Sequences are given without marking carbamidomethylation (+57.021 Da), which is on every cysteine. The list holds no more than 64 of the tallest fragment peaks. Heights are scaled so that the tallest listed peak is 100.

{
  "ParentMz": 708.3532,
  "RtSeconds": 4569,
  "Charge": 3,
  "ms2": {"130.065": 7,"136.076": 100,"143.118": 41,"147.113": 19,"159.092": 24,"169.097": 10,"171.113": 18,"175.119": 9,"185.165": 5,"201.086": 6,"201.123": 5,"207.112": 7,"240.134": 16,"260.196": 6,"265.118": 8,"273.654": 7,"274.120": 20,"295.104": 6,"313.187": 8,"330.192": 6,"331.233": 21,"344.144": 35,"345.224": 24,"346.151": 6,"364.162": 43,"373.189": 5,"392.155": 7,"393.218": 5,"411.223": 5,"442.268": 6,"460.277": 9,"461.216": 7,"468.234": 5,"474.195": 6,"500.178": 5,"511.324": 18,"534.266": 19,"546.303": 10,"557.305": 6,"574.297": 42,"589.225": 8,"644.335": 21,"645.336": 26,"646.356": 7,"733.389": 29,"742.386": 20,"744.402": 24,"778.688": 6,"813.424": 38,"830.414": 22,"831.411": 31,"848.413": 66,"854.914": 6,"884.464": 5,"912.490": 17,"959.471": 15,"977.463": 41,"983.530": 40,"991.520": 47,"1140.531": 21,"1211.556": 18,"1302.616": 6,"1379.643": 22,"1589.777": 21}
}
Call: VAPEHPLPAAYEDSWEALK
Confidence: 99%
PTMs: none
Formula: C98H143N23O30
Mass error: +0.3 ppm
Explained intensity: 61%
Annotation: 147.113 y1; 260.196 y2; 331.233 y3; 460.277 y4; 646.356 y5; 733.389 y6; 848.413 y7; 977.463 y8; 1211.556 y10; 1379.643 y12; 1589.777 y14; 171.113 b2; 534.266 b5; 744.402 b7; 912.490 b9; 983.530 b10; 442.268 y4-H2O; 854.914 y15-H2O^2; 143.118 a2; 169.097 int AP; 201.086 int EA; 240.134 int PAA; 274.120 int SW; 346.151 int PEH-H2O; 364.162 int PEH; 461.216 int PEHP; 474.195 int SWEA; 574.297 int PEHPL; 136.076 imm. Y; 159.092 imm. W
Likely interfering peptide: IDDLQWSPDGLR, charge 2, m/z 707.85; its peaks: 175.119 y1; 344.144 b3; 345.224 y3; 557.305 y5; 644.335 y6; 830.414 y7

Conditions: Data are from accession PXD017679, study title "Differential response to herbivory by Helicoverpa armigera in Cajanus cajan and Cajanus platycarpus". Sample organism: Cajanus cajan. Conditions of this sample: material: leaf. Enzymatic digestion was performed using trypsin. The mass spectrometer was Q Exactive HF.